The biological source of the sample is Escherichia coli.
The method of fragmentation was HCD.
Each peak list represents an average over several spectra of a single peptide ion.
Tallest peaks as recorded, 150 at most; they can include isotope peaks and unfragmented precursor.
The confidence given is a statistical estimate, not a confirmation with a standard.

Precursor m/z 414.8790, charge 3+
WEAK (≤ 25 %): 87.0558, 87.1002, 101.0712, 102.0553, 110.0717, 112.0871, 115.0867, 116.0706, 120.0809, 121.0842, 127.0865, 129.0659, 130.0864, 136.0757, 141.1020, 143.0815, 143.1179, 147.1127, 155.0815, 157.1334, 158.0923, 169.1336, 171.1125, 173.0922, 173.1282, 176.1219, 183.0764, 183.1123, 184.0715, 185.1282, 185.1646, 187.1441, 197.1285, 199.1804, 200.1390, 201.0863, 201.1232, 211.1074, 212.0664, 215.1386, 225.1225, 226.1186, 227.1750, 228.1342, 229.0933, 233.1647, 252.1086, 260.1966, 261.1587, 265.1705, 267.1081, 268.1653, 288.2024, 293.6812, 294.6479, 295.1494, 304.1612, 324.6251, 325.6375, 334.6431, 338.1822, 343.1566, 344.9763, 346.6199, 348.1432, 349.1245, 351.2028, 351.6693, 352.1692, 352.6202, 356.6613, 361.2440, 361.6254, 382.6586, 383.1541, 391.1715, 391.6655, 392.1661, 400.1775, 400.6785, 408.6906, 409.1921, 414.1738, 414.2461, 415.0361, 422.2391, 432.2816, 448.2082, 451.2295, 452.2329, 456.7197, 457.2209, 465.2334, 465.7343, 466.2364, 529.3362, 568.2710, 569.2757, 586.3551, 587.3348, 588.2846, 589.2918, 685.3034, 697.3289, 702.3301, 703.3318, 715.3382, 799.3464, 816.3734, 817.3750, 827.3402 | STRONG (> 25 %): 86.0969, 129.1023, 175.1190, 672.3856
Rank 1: EAIINNHFER
Conf.: very high, 99%
PTMs: none
Calculated mass: 1241.6153 Da
Backbone bonds with an ion: 8 of 9
Interpreted peaks: 86.0969 is Imm-L/I | 87.0558 is Imm-N | 87.1002 is Imm-L/I isotope | 102.0553 is a1 | 110.0717 is Imm-H | 112.0871 is Imm-R-NH3 | 120.0809 is Imm-F | 121.0842 is Imm-F isotope | 157.1334 is int. AI-CO | 158.0923 is y1-NH3 | 173.0922 is a2 | 175.1190 is y1 | 176.1219 is y1 isotope | 183.0764 is b2-H2O | 185.1282 is int. AI | 199.1804 is int. II-CO | 200.1390 is int. IN-CO | 201.0863 is b2 | 226.1186 is y3++ | 227.1750 is int. II | 228.1342 is int. IN | 229.0933 is int. NN | 252.1086 is int. NH | 294.6479 is y4++ | 295.1494 is y4++ isotope | 304.1612 is y2 | 343.1566 is y5-NH3++ | 351.6693 is y5++ | 352.1692 is y5++ isotope | 400.1775 is y6-NH3++ | 400.6785 is y6-NH3++ isotope | 408.6906 is y6++ | 409.1921 is y6++ isotope | 414.1738 is int. HFE | 451.2295 is y3 | 452.2329 is y3 isotope | 456.7197 is y7-NH3++ | 457.2209 is y7-NH3++ isotope | 465.2334 is y7++ | 465.7343 is y7++ isotope | 466.2364 is y7++ 2nd isotope | 588.2846 is y4 | 589.2918 is y4 isotope | 685.3034 is y5-NH3 | 702.3301 is y5 | 703.3318 is y5 isotope | 799.3464 is y6-NH3 | 816.3734 is y6 | 817.3750 is y6 isotope